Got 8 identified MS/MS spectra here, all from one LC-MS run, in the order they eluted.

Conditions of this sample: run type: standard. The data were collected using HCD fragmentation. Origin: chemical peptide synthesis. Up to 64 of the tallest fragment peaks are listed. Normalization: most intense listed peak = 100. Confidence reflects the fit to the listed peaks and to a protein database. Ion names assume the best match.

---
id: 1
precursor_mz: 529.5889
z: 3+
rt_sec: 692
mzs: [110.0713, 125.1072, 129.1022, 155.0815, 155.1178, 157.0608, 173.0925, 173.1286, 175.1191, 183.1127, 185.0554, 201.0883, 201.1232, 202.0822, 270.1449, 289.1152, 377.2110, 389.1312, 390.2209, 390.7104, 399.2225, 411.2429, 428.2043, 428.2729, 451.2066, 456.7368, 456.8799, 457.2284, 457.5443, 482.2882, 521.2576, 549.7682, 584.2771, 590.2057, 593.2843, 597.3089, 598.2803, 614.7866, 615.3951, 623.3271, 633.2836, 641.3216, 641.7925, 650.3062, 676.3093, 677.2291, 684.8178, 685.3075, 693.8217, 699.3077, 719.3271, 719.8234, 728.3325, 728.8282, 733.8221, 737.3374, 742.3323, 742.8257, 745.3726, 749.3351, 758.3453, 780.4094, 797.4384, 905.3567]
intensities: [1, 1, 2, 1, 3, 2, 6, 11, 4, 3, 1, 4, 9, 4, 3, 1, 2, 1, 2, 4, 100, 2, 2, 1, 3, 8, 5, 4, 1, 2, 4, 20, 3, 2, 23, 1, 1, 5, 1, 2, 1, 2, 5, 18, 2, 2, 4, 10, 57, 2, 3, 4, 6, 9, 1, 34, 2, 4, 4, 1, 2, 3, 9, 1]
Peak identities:
mz,ion
175.1191,y1
428.2729,y3
797.4384,y7
399.2225,y7^2+
456.7368,y8^2+
521.2576,y9^2+
549.7682,y10^2+
593.2843,y11^2+
650.3062,y12^2+
693.8217,y13^2+
737.3374,y14^2+
201.1232,b2
411.2429,y3-NH3
780.4094,y7-NH3
390.2209,y7-H2O^2+
390.7104,y7-NH3^2+
584.2771,y11-H2O^2+
641.7925,y12-NH3^2+
684.8178,y13-H2O^2+
685.3075,y13-NH3^2+
728.3325,y14-H2O^2+
728.8282,y14-NH3^2+
183.1127,b2-H2O
270.1449,b3-H2O
173.1286,a2
202.0822,int(SN)
289.1152,int(SSN)
389.1312,int(SGED)
623.3271,int(PNGTPR)
Top hit: LSSNSGEDPNGTPRR 99%
Explained intensity: 82%
Backbone bonds with an ion: 10 of 14

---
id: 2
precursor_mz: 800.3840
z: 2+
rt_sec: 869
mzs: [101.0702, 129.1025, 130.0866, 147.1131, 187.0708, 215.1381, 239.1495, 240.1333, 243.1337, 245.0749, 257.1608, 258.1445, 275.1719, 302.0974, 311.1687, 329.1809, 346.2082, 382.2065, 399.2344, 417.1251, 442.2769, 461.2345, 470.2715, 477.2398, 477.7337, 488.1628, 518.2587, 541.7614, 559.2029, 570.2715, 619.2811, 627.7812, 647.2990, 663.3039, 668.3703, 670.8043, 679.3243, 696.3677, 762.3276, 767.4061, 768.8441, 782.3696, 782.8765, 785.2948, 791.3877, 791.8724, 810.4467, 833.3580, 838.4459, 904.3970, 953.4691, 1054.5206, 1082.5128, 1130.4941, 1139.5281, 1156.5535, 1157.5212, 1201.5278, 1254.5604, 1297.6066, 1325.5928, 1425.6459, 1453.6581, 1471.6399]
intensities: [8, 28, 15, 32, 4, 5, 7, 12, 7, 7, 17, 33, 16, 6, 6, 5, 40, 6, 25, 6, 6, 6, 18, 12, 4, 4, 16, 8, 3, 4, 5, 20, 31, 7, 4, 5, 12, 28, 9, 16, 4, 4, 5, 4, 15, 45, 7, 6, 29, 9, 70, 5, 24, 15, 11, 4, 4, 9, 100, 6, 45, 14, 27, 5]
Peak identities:
mz,ion
147.1131,y1
275.1719,y2
346.2082,y3
461.2345,y4
518.2587,y5
647.2990,y6
762.3276,y7
833.3580,y8
904.3970,y9
1130.4941,y11
1201.5278,y12
679.3243,y13^2+
243.1337,b2
399.2344,b3
470.2715,b4
696.3677,b6
767.4061,b7
838.4459,b8
953.4691,b9
477.2398,b9^2+
1082.5128,b10
541.7614,b10^2+
1139.5281,b11
570.2715,b11^2+
1254.5604,b12
627.7812,b12^2+
1325.5928,b13
663.3039,b13^2+
1453.6581,b14
129.1025,y1-H2O
130.0866,y1-NH3
257.1608,y2-H2O
258.1445,y2-NH3
329.1809,y3-NH3
670.8043,y13-NH3^2+
382.2065,b3-NH3
215.1381,a2
442.2769,a4
668.3703,a6
810.4467,a8
1054.5206,a10
1297.6066,a13
791.3877,p-H2O^2+
791.8724,p-NH3^2+
187.0708,int(AD)
245.0749,int(DE)
302.0974,int(DEG)
417.1251,int(DEGD)
101.0702,imm. Q
Top hit: LERAPEAADEGDAQK 99%
Explained intensity: 91%
Backbone bonds with an ion: 12 of 14

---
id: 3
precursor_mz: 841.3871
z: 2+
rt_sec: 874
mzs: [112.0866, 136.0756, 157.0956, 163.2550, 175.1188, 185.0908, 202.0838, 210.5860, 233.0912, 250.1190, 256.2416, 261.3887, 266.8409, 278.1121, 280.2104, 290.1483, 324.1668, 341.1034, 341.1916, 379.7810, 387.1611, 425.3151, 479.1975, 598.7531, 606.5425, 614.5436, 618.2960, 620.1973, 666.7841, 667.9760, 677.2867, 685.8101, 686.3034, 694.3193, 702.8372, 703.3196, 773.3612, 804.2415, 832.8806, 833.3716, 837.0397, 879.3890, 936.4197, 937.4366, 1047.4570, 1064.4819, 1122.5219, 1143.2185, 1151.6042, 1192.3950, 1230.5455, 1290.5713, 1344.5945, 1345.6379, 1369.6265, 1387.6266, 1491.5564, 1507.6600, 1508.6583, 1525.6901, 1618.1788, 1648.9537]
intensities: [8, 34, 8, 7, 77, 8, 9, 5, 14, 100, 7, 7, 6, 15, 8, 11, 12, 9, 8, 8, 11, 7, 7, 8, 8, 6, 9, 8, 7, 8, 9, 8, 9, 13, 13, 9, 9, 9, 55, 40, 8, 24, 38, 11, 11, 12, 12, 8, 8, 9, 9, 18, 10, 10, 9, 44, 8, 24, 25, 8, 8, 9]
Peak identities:
mz,ion
175.1188,y1
290.1483,y2
879.3890,y7
936.4197,y8
1064.4819,y9
702.8372,y12^2+
278.1121,b2
618.2960,b5
1507.6600,b13
387.1611,y3-NH3
1047.4570,y9-NH3
1290.5713,y11-NH3
1387.6266,y12-NH3
694.3193,y12-NH3^2+
250.1190,a2
832.8806,p-NH3^2+
185.0908,int(PS)
341.1916,int(PSR)
112.0866,imm. R-NH3
136.0756,imm. Y
1508.6583,b13 isotope
Top hit: NYPSRQGPSYQNDR 90%
Explained intensity: 60%
Backbone bonds with an ion: 6 of 13

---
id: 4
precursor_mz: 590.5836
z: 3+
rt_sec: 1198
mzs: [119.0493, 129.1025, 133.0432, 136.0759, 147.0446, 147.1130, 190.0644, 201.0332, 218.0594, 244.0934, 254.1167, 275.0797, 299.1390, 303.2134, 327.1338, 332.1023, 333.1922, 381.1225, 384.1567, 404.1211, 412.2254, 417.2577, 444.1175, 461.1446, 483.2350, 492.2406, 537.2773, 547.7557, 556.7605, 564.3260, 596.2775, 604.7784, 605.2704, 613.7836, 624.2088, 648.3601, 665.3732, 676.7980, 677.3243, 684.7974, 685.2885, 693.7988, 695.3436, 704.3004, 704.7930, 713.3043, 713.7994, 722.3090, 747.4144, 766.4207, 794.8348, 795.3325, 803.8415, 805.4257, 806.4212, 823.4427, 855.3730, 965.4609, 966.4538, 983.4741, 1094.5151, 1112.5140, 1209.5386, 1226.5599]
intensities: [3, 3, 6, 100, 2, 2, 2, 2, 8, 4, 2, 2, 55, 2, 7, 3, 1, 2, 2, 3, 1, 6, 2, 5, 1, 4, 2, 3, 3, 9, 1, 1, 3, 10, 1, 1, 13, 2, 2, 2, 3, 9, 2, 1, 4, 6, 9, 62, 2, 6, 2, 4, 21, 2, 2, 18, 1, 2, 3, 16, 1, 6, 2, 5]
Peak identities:
mz,ion
147.1130,y1
303.2134,y2
417.2577,y3
564.3260,y4
665.3732,y5
333.1922,y5^2+
766.4207,y6
823.4427,y7
412.2254,y7^2+
983.4741,y8
492.2406,y8^2+
1112.5140,y9
556.7605,y9^2+
1226.5599,y10
613.7836,y10^2+
693.7988,y11^2+
722.3090,y12^2+
803.8415,y13^2+
327.1338,b2
384.1567,b3
129.1025,y1-H2O
805.4257,y7-H2O
806.4212,y7-NH3
965.4609,y8-H2O
966.4538,y8-NH3
483.2350,y8-H2O^2+
1094.5151,y9-H2O
547.7557,y9-H2O^2+
1209.5386,y10-NH3
604.7784,y10-H2O^2+
605.2704,y10-NH3^2+
684.7974,y11-H2O^2+
685.2885,y11-NH3^2+
713.3043,y12-H2O^2+
713.7994,y12-NH3^2+
794.8348,y13-H2O^2+
795.3325,y13-NH3^2+
299.1390,a2
190.0644,int(GC(cam)-CO)
218.0594,int(GC(cam))
244.0934,int(NE)
275.0797,int(C(cam)N)
332.1023,int(GC(cam)N)
381.1225,int(YGC(cam))
404.1211,int(C(cam)NE)
461.1446,int(GC(cam)NE)
133.0432,imm. C(cam)
136.0759,imm. Y
Top hit: YYGC(cam)NEC(cam)GTTFNRK 99%
Explained intensity: 93%
Backbone bonds with an ion: 13 of 13

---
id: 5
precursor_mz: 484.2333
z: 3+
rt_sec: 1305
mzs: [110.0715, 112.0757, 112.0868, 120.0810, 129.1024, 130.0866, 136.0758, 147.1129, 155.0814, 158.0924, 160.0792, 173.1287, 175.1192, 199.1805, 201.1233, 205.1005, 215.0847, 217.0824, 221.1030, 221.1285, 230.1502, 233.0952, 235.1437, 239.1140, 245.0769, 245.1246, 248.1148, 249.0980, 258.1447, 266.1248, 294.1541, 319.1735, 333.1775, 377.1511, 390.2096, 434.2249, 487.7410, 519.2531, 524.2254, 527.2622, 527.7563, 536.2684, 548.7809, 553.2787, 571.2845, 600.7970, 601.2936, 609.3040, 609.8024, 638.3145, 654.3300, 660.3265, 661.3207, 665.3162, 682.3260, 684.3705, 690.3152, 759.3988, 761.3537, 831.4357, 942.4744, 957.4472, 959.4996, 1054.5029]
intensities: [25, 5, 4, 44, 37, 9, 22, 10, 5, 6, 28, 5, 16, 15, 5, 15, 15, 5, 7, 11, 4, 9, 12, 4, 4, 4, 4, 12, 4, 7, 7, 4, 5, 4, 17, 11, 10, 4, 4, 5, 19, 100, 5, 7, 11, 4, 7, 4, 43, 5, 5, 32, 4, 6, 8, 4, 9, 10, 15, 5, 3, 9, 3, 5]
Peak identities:
mz,ion
175.1192,y1
319.1735,y3
390.2096,y4
519.2531,y5
690.3152,y8
761.3537,y9
487.7410,y11^2+
536.2684,y12^2+
609.8024,y13^2+
660.3265,y14^2+
233.0952,b2
158.0924,y1-NH3
245.1246,y2-NH3
957.4472,y11-NH3
1054.5029,y12-NH3
527.2622,y12-H2O^2+
527.7563,y12-NH3^2+
600.7970,y13-H2O^2+
601.2936,y13-NH3^2+
215.0847,b2-H2O
205.1005,a2
155.0814,int(PG)
112.0868,imm. R-NH3
120.0810,imm. F
Top hit: MTFPGRAGGGEAGSR 99%
Explained intensity: 54%
Backbone bonds with an ion: 10 of 14

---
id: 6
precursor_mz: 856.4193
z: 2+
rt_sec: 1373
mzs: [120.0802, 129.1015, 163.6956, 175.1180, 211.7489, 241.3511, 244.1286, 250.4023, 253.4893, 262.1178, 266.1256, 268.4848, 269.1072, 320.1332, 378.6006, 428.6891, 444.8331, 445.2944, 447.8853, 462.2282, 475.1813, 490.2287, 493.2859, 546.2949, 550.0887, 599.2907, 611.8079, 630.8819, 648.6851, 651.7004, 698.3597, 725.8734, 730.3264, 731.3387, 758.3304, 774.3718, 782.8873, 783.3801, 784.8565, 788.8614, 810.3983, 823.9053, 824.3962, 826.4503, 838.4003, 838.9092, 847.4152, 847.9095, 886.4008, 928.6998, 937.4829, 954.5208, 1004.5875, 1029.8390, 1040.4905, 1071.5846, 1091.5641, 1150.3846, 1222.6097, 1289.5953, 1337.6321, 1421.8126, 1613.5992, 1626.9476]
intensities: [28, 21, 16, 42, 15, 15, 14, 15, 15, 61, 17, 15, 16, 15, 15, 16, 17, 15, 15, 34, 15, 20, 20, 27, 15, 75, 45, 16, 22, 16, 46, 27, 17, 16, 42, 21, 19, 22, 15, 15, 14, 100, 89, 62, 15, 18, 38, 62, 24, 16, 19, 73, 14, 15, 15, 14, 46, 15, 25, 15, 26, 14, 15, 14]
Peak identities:
mz,ion
175.1180,y1
462.2282,y4
599.2907,y5
698.3597,y6
826.4503,y7
954.5208,y8
1091.5641,y9
546.2949,y9^2+
1222.6097,y10
611.8079,y10^2+
1337.6321,y11
725.8734,y12^2+
782.8873,y13^2+
262.1178,b2
490.2287,b4
758.3304,b6
886.4008,b7
937.4829,y8-NH3
774.3718,y13-NH3^2+
847.4152,p-H2O^2+
847.9095,p-NH3^2+
266.1256,int(HQ)
269.1072,int(MH)
493.2859,int(HQKV)
120.0802,imm. F
Top hit: FNLDMHQKVHTGER 99%
Explained intensity: 54%
Backbone bonds with an ion: 11 of 13

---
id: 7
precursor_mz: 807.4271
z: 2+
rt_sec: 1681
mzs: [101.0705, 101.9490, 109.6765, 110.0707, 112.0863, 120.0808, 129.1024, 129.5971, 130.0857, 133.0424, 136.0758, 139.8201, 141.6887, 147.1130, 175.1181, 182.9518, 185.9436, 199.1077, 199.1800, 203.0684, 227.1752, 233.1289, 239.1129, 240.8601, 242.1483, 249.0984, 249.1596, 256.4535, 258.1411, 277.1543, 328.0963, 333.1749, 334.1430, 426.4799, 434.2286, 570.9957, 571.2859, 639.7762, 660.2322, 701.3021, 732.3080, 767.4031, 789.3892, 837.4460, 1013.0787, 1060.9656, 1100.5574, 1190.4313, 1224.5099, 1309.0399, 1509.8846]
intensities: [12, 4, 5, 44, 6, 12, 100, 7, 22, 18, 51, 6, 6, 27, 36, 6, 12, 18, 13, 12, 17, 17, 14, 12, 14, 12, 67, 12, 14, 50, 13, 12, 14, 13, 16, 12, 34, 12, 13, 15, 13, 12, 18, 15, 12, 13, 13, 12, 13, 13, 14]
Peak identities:
mz,ion
147.1130,y1
333.1749,y3
434.2286,y4
571.2859,y5
277.1543,b2
129.1024,y1-H2O
130.0857,y1-NH3
258.1411,y2-H2O
249.1596,a2
101.0705,imm. Q
110.0707,imm. H
120.0808,imm. F
136.0758,imm. Y
Top hit: YLLQHQFIHTGEK 90%
Explained intensity: 49%
Backbone bonds with an ion: 5 of 12

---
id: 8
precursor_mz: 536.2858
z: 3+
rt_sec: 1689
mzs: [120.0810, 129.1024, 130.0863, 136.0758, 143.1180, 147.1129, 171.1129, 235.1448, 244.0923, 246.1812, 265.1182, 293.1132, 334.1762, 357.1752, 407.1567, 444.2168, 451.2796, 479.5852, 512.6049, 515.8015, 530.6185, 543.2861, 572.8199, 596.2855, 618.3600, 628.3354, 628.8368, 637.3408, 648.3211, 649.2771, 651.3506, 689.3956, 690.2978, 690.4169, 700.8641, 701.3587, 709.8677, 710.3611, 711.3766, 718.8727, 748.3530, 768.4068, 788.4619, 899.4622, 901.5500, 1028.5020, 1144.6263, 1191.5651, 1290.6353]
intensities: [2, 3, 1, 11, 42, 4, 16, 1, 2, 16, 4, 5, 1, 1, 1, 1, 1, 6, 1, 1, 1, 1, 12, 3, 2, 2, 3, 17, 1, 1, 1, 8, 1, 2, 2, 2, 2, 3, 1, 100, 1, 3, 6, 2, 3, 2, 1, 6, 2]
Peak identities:
mz,ion
147.1129,y1
246.1812,y2
618.3600,y5
689.3956,y6
788.4619,y7
901.5500,y8
451.2796,y8^2+
515.8015,y9^2+
1144.6263,y10
572.8199,y10^2+
637.3408,y11^2+
718.8727,y12^2+
479.5852,y12^3+
768.4068,y13^2+
512.6049,y13^3+
171.1129,b2
334.1762,b3
129.1024,y1-H2O
130.0863,y1-NH3
628.3354,y11-H2O^2+
709.8677,y12-H2O^2+
710.3611,y12-NH3^2+
143.1180,a2
244.0923,int(EN)
265.1182,int(YE-CO)
293.1132,int(YE)
357.1752,int(NEL)
407.1567,int(YEN)
444.2168,int(ATRD)
136.0758,imm. Y
628.8368,y11-H2O^2+ isotope
Top hit: AVYENELVATRDVK 99%
Explained intensity: 89%
Backbone bonds with an ion: 11 of 13